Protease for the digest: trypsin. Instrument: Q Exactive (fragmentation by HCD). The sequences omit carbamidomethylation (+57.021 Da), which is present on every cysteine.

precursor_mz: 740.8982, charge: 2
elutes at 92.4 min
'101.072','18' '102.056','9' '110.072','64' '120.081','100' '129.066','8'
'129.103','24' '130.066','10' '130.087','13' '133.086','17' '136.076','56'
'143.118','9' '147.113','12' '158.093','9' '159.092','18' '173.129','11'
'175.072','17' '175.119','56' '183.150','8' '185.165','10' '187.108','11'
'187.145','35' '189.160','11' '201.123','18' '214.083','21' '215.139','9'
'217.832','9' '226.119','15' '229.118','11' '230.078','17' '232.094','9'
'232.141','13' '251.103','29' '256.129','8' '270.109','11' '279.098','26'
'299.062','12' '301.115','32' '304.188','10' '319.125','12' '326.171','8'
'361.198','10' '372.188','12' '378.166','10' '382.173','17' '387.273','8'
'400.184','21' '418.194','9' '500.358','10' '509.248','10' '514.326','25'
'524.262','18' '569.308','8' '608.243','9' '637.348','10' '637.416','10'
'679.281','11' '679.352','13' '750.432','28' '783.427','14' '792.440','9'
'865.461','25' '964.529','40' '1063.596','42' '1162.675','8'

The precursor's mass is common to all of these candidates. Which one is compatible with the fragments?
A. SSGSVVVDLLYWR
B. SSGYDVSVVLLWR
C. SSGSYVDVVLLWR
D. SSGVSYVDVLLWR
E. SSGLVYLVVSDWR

Candidate A.

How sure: 90%
Annotation: 136.076 = immonium Y, 158.093 = y1-NH3, 159.092 = immonium W, 175.072 = b2, 175.119 = y1, 214.083 = b3-H2O, 232.094 = b3, 301.115 = b4-H2O, 319.125 = b4, 361.198 = y2, 400.184 = b5-H2O, 418.194 = b5, 524.262 = y3, 637.348 = y4, 750.432 = y5, 865.461 = y6, 964.529 = y7, 1063.596 = y8, 1162.675 = y9